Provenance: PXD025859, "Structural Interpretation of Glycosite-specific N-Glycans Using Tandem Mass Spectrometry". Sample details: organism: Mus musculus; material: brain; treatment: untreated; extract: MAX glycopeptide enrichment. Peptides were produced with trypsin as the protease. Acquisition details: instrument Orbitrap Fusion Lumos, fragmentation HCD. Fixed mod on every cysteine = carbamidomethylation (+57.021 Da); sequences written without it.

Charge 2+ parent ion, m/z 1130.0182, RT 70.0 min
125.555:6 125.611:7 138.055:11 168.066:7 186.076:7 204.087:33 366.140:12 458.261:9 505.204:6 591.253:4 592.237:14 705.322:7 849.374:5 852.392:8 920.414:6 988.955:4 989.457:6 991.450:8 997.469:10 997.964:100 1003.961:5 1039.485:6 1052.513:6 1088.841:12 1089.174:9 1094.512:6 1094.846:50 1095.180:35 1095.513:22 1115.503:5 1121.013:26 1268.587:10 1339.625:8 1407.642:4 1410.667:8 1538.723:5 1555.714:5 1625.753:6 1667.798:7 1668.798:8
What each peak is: 505.20 is y4; 592.24 is y5 +S; 705.32 is y6 +I; 852.39 is y7 +F; 1052.51 is y9 +SL; 1268.59 is y11 +SE; 1339.63 is y12 +A; 1410.67 is y13 +A; 1538.72 is y15 +GA; 1625.75 is y16 +S; 997.96 is y20++; 849.37 is b9; 920.41 is b10 +A; 991.45 is b11 +A; 1407.64 is b15; 1667.80 is b17 +FI; 1003.96 is b20++ +SN[Deamidated]H; 1039.49 is b21++ +A; 988.96 is y20-H2O++; 989.46 is y20-NH3++; 1121.01 is parent-H2O++; 1668.80 is b17 isotope
Call: YTPSGQSGAAASESLFISN[Deamidated]HAY - high, 95%
Modified residues: deamidation on N19 | Chemical formula: C99H143N25O36 | Monoisotopic mass: 2258.0128 Da | Precursor error: +4.0 ppm | Matched intensity: 51% | Cleavages seen: 13 of 21 | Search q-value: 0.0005 | Taxon: Mus musculus | Neutral mass: 2258.022 Da | Residues the ladder does not order: Y1-T2, P3-Q6, G8-A9, S12-E13, S14-L15, N19-H20